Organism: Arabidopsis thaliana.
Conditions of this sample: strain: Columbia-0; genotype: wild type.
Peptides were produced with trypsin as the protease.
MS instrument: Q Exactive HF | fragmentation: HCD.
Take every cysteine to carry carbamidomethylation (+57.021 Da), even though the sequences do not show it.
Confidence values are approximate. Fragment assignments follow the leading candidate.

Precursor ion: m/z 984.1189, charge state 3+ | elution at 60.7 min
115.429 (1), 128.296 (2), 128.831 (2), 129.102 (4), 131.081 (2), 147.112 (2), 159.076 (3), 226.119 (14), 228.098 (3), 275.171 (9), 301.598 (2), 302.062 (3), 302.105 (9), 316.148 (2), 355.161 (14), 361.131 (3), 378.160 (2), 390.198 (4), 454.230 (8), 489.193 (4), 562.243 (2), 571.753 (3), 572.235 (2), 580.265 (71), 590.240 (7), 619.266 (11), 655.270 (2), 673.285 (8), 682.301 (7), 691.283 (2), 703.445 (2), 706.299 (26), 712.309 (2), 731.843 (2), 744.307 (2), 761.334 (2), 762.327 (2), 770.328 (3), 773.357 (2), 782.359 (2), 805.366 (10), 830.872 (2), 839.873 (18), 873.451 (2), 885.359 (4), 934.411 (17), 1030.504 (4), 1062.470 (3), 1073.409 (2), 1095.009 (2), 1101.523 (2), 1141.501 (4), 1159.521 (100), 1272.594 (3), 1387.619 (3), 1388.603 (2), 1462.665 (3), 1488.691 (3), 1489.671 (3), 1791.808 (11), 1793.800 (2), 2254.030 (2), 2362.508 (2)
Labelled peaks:
129.102	y1-H2O+
131.081	a2+
147.112	y1+
159.076	b2+
226.119	PQ internal
228.098	b3-H2O+
275.171	y3+
316.148	VTD internal
355.161	PQE internal
361.131	b4+
390.198	y4+
454.230	DIPQ internal
489.193	b5+
562.243	y6+
571.753	y12-NH3++
572.235	b6-H2O+
580.265	y12++
590.240	b6+
619.266	y7+
673.285	b7-H2O+
682.301	b13++
691.283	b7+
706.299	y8+
731.843	b14++
744.307	b8-H2O+
762.327	b8+
773.357	b15-H2O++
782.359	b15++
805.366	y9+
830.872	b16-H2O++
839.873	b16++
934.411	y10+
1062.470	y11+
1095.009	y21++
1141.501	y12-H2O+
1159.521	y12+
1272.594	y13+
1387.619	y14+
1462.665	b14+
1488.691	y15+
1791.808	b17+
Sequences that fit:
- ASSDQTTASEQKEVTDIPQEVSGGDDGAK (99%)
Elemental formula: C118H192N34O54
Calculated mass: 2949.3323 Da
Explained intensity: 87%
Backbone bonds with an ion: 20 of 28
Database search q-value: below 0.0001
Order not shown by the fragments: A1-S2, S3-D4, S9-E13, G24-D25, G27-A28